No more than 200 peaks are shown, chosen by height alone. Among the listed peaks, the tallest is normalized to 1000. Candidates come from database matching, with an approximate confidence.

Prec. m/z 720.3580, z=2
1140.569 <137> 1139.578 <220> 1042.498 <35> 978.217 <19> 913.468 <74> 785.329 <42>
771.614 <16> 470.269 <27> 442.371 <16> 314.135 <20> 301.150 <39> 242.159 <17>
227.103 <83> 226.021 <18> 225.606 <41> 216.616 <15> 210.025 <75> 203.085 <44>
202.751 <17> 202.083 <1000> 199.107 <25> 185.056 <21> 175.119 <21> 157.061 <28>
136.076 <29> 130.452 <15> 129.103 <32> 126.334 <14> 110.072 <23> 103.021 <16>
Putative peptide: not identified
Observed mass: 1438.701 Da

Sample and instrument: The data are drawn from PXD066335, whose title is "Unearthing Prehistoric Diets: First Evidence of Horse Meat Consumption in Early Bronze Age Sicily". Conditions of this sample: material: pottery residue (ceramic sherd powder); setting: archaeological site, Early Bronze Age ritual enclosure; time: Early Bronze Age (third millennium BCE); extract: sequential acidic and alkaline SDS extraction, pooled. Digestion protease: trypsin. Instrument used: Q Exactive Plus. The peak lists were processed by MaxQuant, which moves fragments of known charge to their 1+ m/z.